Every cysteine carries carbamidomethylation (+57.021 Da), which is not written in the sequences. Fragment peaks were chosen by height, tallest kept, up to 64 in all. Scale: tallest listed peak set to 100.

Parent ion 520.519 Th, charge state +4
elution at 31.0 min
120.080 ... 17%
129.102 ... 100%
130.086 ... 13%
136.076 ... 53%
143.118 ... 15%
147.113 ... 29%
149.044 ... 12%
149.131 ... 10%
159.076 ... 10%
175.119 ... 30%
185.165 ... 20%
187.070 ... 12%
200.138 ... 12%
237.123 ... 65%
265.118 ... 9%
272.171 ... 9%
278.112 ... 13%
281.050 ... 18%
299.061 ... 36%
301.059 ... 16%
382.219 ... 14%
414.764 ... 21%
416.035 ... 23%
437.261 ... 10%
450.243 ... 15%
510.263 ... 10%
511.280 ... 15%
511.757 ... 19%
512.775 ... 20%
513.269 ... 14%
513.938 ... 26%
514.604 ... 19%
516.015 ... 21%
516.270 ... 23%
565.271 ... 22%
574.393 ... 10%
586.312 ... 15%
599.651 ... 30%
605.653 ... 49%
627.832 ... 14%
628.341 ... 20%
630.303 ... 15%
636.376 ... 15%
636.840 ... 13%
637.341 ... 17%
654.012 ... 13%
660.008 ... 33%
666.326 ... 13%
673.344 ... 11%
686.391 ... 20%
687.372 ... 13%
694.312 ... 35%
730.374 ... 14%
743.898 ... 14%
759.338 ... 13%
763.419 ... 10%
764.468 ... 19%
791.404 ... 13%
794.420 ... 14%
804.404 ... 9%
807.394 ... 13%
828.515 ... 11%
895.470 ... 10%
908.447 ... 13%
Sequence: TYNLKKGQTHTLEDFQR
Est. probability: 99%
Calculated monoisotopic mass: 2078.0545 Da; Matched intensity: 39%; Cleavages seen: 11 of 16; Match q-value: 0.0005; Source protein: 3-hydroxyacyl-CoA dehydrogenase type-2 (HSD17B10, Q99714); Position in protein: 100-116; Residues the ladder does not order: N3-L4, G7-H10, F15-Q16
Peak annotations: 120.08 (immonium F) | 136.08 (immonium Y) | 175.12 (y1) | 237.12 (a2) | 265.12 (b2) | 450.24 (y3) | 516.02 (parent-H2O⁴⁺) | 516.27 (parent-NH3⁴⁺) | 565.27 (y4) | 586.31 (b10²⁺) | 605.65 (y15³⁺) | 627.83 (b11-H2O²⁺) | 636.84 (b11²⁺) | 637.34 (b11²⁺ isotope) | 660.01 (y16³⁺) | 666.33 (y11²⁺) | 694.31 (y5) | 730.37 (y12²⁺) | 794.42 (y13²⁺) | 807.39 (y6) | 908.45 (y7)

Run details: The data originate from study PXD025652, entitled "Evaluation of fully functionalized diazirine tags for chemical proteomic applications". Species: Homo sapiens. The peptides come from proteins digested with trypsin. The spectra come from Orbitrap Fusion Lumos, and fragmentation was by HCD.